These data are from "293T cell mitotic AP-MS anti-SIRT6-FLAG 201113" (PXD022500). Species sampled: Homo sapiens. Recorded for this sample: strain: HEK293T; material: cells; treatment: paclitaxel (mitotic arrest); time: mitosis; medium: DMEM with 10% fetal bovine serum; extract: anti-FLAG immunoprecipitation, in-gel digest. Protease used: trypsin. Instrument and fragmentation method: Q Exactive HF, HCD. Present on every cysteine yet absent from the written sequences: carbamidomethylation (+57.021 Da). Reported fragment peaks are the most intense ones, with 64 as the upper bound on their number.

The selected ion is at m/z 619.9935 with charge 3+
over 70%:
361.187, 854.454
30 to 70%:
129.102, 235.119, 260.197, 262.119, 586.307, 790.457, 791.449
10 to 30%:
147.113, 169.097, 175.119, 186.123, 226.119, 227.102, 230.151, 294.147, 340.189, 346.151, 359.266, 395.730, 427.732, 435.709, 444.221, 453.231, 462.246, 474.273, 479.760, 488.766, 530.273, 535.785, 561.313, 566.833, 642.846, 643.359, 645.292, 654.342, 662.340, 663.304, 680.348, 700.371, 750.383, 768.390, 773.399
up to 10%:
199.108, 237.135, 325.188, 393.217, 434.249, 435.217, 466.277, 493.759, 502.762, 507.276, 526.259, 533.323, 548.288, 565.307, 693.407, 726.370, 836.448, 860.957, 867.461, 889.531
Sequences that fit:
1. HPELADKNVPNLHVM[+15.9949]K - 99%
Modified residues: oxidation on M15
Calculated monoisotopic mass: 1856.9567 Da
Share of listed intensity explained: 48%
Order not shown by the fragments: E3-A5, K7-N8, P10-N11
Fragment ions:
* 129.102 = y1-H2O+
* 147.113 = y1+
* 230.151 = y2-CH4SO+
* 235.119 = b2+
* 294.147 = y2+
* 325.188 = int PNL
* 340.189 = int PEL
* 346.151 = b3-H2O+
* 393.217 = y3+
* 395.730 = y7-CH4SO++
* 427.732 = y7++
* 444.221 = b8-H2O++
* 453.231 = b8++
* 462.246 = int PNLH
* 466.277 = y4-CH4SO+
* 493.759 = b9-H2O++
* 502.762 = b9++
* 530.273 = y4+
* 548.288 = b5+
* 561.313 = int PNLHV
* 643.359 = y5+
* 654.342 = int PELADK
* 663.304 = b6+
* 693.407 = y6-CH4SO+
* 773.399 = b7-H2O+
* 790.457 = y7-CH4SO+
* 854.454 = y7+
* 860.957 = y15++
* 889.531 = y8-CH4SO+